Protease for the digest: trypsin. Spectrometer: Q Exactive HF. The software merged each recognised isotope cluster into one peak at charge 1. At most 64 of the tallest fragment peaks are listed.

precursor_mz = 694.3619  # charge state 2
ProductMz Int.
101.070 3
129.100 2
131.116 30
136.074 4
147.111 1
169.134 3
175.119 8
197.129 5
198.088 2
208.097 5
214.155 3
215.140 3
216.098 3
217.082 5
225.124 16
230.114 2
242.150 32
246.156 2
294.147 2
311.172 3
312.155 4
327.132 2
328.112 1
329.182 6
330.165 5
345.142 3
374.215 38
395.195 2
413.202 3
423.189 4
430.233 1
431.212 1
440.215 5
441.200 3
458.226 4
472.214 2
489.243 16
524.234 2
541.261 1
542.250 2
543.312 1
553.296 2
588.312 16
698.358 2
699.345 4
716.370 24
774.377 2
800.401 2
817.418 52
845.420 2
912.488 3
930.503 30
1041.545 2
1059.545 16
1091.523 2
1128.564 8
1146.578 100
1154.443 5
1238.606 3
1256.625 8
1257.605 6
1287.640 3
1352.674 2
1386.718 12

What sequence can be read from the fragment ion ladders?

The neutral mass calculated from the precursor m/z 694.3619 and charge 2+ is 1386.709 Da.

From a start of water plus a proton (19.018), the y ions read from the C-terminal end:
y1 175.119: +156.101 = R
y2 246.156: +71.037 = A
y? 374.215: +128.059 = a gap consistent with Q, or A + G
y? 489.243: +115.028 = D
y? 588.312: +99.069 = V
y? 716.370: +128.058 = Q
y? 817.418: +101.048 = T
y? 930.503: +113.085 = L/I
y? 1059.545: +129.042 = E
y? 1146.578: +87.033 = S
From the last y ion up to MH+: 241.14 = a gap consistent with L/I + Q

b ladder as read from the N-terminus, with a proton (1.007) as the base:
b2 242.150: +241.143 = a gap consistent with L/I + Q
b3 329.182: +87.032 = S
b4 458.226: +129.044 = E

The steps fix <gap 241.143>SELTQVD<gap 128.059>AR, where a mass stands for residues that they leave open. Read L as L or I.

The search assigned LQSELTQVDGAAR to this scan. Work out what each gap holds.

- LQ: calculated 241.143, observed 241.143
- GA: calculated 128.059, observed 128.059
Total: 1386.710 Da calculated, 1386.709 Da from the precursor.

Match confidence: 0.99
Annotation:
* 101.070 = imm. Q
* 175.119 = y1+
* 197.129 = internal LT-H2O
* 198.088 = internal QS-H2O
* 214.155 = a2+
* 215.140 = internal LT
* 216.098 = internal QS
* 217.082 = internal SE
* 225.124 = b2-NH3+
* 230.114 = internal TQ
* 242.150 = b2+
* 246.156 = y2+
* 311.172 = b3-H2O+
* 312.155 = b3-NH3+
* 327.132 = internal QSE-H2O
* 329.182 = b3+
* 330.165 = internal SEL
* 345.142 = internal QSE
* 374.215 = y4+
* 430.233 = a4+
* 431.212 = internal SELT
* 440.215 = b4-H2O+
* 441.200 = b4-NH3+
* 458.226 = b4+
* 472.214 = y5-NH3+
* 489.243 = y5+
* 553.296 = b5-H2O+
* 588.312 = y6+
* 698.358 = y7-H2O+
* 699.345 = y7-NH3+
* 716.370 = y7+
* 817.418 = y8+
* 912.488 = y9-H2O+
* 930.503 = y9+
* 1059.545 = y10+
* 1128.564 = y11-H2O+
* 1146.578 = y11+
* 1256.625 = y12-H2O+
* 1257.605 = y12-NH3+